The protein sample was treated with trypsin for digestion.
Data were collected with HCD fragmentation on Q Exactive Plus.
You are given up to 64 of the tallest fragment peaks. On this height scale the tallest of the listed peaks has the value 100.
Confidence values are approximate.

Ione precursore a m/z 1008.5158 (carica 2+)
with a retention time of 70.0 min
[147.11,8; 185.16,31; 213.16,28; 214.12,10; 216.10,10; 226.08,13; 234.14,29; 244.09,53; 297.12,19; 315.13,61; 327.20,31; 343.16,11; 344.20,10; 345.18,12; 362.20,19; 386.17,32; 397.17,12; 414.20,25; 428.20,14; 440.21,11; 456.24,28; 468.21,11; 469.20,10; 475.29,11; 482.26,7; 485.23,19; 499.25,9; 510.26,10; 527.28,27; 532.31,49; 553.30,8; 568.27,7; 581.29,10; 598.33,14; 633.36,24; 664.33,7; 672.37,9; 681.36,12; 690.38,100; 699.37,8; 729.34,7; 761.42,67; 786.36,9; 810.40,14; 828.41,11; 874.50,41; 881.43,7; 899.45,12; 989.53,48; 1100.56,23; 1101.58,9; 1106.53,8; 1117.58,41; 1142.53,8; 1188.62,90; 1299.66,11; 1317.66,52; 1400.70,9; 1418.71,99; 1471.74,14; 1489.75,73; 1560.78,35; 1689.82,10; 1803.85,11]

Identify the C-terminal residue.
K (lysine).

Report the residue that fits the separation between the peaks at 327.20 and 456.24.
Difference 129.04, in line with glutamate (E) (residue mass 129.04).

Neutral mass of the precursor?
2015.017 Da. Working: subtract the proton mass 1.00728 from the m/z, then multiply by 2.

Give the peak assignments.
147.11 is y1 +K | 234.14 is y2 +S | 362.20 is y3 +Q | 475.29 is y4 +L | 532.31 is y5 +G | 633.36 is y6 +T | 690.38 is y7 +G | 761.42 is y8 +A | 874.50 is y9 +L | 989.53 is y10 +D | 1117.58 is y11 +Q | 1188.62 is y12 +A | 1317.66 is y13 +E | 1418.71 is y14 +T | 1489.75 is y15 +A | 1560.78 is y16 +A | 1689.82 is y17 +E | 213.16 is b2 +IV | 327.20 is b3 +N | 456.24 is b4 +E | 527.28 is b5 +A | 699.37 is b7 +AT | 828.41 is b8 +E | 899.45 is b9 +A | 1142.53 is b11 +QD | 344.20 is y3-H2O | 345.18 is y3-NH3 | 672.37 is y7-H2O | 1100.56 is y11-NH3 | 1299.66 is y13-H2O | 1400.70 is y14-H2O | 1471.74 is y15-H2O | 510.26 is b5-NH3 | 581.29 is b6-NH3 | 681.36 is b7-H2O | 810.40 is b8-H2O | 881.43 is b9-H2O | 185.16 is a2 | 214.12 is VN internal | 216.10 is QS internal | 226.08 is NE-H2O internal | 244.09 is NE internal | 297.12 is NEA-H2O internal | 315.13 is NEA internal | 343.16 is VNE internal | 386.17 is NEAA internal | 414.20 is VNEA internal

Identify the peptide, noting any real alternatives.
IVNEAATEAQDLAGTGLQSK
Assignment confidence: near certain, 99%

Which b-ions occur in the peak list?
b2, b3, b4, b5, b7, b8, b9 and b11.